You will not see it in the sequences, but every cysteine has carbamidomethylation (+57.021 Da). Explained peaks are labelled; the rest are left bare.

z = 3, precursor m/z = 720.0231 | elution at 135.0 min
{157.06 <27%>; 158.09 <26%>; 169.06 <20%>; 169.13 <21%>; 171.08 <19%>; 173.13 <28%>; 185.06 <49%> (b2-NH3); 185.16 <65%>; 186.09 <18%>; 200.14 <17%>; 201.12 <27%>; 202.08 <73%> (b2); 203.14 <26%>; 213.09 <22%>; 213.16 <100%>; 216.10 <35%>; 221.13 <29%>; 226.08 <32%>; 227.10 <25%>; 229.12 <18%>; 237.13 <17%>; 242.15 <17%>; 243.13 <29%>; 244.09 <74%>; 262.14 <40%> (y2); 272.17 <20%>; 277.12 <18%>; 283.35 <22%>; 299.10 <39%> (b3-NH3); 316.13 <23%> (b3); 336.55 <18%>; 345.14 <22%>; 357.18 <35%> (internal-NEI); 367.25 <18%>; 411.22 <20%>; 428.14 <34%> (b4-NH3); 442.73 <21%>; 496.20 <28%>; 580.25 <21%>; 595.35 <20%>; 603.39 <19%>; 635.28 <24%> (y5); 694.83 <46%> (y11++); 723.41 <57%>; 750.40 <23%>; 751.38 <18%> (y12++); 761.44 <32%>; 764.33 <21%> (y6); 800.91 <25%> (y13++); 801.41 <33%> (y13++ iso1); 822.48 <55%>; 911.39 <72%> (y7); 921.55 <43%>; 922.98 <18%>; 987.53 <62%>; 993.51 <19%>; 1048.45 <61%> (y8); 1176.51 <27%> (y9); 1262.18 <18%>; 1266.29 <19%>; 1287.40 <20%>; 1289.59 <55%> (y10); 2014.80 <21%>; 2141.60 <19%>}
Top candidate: SNNEIVLVLQHFENCVDK [high, 99%]
Molecular formula: C93H148N26O31S; Theoretical neutral mass: 2157.0525 Da; Error: -2.3 ppm; Bonds covered: 12 of 17; Source protein: Spermatogenesis-associated serine-rich protein 2 (spats2, A0A8P4GMV6); Stretches of unproven order: S1-N2, E4-I5, N14-V16, D17-K18

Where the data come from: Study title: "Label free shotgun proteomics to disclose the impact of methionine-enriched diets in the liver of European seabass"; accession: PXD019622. Species: Dicentrarchus labrax. European seabass juveniles were fed plant-based diets with four dietary methionine levels (0.77%, 1%, 1.36% and 1.66% w/w; 1% is the reference diet) for 85 days in triplicate tanks. Liver proteomes of three fish per tank (nine per diet) were compared by label-free shotgun proteomics to assess the hepatic response to methionine supplementation. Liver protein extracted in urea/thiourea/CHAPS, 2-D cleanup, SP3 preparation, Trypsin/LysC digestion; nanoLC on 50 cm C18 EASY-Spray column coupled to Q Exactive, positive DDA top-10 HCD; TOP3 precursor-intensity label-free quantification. Conditions of this sample: material: liver; time: 85 days of feeding. The proteins were cleaved with trypsin. Instrument of acquisition: Q Exactive.